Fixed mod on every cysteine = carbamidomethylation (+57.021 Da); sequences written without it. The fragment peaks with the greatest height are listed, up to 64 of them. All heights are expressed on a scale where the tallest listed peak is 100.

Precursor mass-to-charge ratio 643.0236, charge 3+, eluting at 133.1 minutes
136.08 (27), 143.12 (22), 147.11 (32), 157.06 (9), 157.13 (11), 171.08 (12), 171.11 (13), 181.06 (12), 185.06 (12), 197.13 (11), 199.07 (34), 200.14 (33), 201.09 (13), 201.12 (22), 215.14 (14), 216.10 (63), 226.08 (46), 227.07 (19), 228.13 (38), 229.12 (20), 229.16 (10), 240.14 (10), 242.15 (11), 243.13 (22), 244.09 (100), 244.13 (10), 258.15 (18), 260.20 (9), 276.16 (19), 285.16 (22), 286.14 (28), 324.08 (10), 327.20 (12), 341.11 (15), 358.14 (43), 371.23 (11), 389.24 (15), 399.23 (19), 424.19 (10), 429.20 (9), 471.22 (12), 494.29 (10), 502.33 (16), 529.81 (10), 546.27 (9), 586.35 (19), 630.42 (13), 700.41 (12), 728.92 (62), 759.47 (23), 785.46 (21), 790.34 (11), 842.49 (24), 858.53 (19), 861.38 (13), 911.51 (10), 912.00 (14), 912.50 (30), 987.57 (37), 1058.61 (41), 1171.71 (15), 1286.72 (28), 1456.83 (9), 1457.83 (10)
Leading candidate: NENLGIDLAEVEKLLEK
P(correct): 99%
Runners-up: nothing close
Modified residues: none
Matched intensity: 77%
Bonds covered: 15 of 16
Source protein: Spectrin beta chain (NEMVEDRAFT_v1g165235, A7S1C0)
Protein's organism: Nematostella vectensis
Precursor neutral mass: 1926.049 Da
Residues the ladder does not order: N1-E2
Assigned peaks: 143.12 (internal-LG-CO); 147.11 (y1); 171.11 (internal-LG); 200.14 (internal-NL-CO); 201.09 (internal-AE); 201.12 (internal-ID-CO); 215.14 (internal-LE-CO); 216.10 (a2); 226.08 (b2-H2O); 227.07 (b2-NH3); 228.13 (internal-NL); 229.12 (internal-ID); 243.13 (internal-LE); 244.09 (b2); 258.15 (y2-H2O); 276.16 (y2); 285.16 (internal-NLG); 286.14 (internal-GID); 341.11 (b3-NH3); 358.14 (b3); 371.23 (y3-H2O); 389.24 (y3); 399.23 (internal-LGID); 429.20 (internal-DLAE); 471.22 (b4); 502.33 (y4); 529.81 (y9(2+)); 586.35 (y10(2+)); 630.42 (y5); 700.41 (y12(2+)); 728.92 (y13(2+)); 759.47 (y6); 785.46 (y14(2+)); 842.49 (y15(2+)); 858.53 (y7); 987.57 (y8); 1058.61 (y9); 1171.71 (y10); 1286.72 (y11); 1456.83 (y13); 1457.83 (y13+i)

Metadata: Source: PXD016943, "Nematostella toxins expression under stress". Sample organism: Nematostella vectensis. Experimental condition: material: whole polyps (3 females pooled); strain: North Carolina population; treatment: control (20 °C, normal conditions). The proteins had been digested by trypsin. MS2 spectra: HCD, acquired on Q Exactive.